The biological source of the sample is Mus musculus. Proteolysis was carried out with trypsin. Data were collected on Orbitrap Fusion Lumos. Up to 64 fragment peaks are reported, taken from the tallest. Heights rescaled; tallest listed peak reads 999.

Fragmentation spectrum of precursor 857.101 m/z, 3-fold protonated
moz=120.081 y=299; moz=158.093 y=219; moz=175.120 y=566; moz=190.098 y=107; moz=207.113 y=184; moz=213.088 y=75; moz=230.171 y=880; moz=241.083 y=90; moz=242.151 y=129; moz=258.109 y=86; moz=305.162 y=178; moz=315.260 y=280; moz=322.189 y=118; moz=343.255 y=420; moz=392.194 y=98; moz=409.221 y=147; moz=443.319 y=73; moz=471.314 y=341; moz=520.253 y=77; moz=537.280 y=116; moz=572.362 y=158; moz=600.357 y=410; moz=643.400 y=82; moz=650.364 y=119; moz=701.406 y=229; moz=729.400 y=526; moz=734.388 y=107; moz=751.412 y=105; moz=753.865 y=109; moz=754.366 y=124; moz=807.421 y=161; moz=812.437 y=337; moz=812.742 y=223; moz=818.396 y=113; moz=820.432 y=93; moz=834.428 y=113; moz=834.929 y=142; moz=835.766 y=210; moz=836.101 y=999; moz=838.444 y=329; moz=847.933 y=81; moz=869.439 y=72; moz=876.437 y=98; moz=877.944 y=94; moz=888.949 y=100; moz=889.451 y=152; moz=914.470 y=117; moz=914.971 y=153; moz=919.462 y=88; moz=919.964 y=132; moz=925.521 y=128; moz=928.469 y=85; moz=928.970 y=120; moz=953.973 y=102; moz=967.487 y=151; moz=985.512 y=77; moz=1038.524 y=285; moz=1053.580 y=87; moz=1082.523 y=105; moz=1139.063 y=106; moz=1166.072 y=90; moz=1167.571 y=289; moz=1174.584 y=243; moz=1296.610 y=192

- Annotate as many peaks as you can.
  imm F at 120.081 | y1-17 at 158.093 | y1 at 175.120 | cleaved tag at 230.171 | internal LQ at 242.151 | internal QE at 258.109 | y2-17 at 305.162 | a1 at 315.260 | y2 at 322.189 | b1 at 343.255 | y3-17 at 392.194 | y3 at 409.221 | a2 at 443.319 | b2 at 471.314 | y4-17 at 520.253 | y4 at 537.280 | a3 at 572.362 | b3 at 600.357 | y5 at 650.364 | a4 at 701.406 | b4 at 729.400 | y6-17 at 734.388 | y6 at 751.412 | b5-64 at 812.437 | y7-18 at 820.432 | precursor-64(3+) at 835.766 | y7 at 838.444 | b5 at 876.437 | b6-64 at 925.521 | y8 at 967.487 | y9 at 1038.524 | b7-64 at 1053.580 | y10 at 1167.571 | y11 at 1296.610

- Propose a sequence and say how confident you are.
  [TMT6plex]-LQEEM[Oxidation]LQREEAESTLQSFR
Estimated confidence: confident, 99%
Competing matches: none

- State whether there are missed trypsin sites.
  Yes, 1; the enzyme did not cut after R8.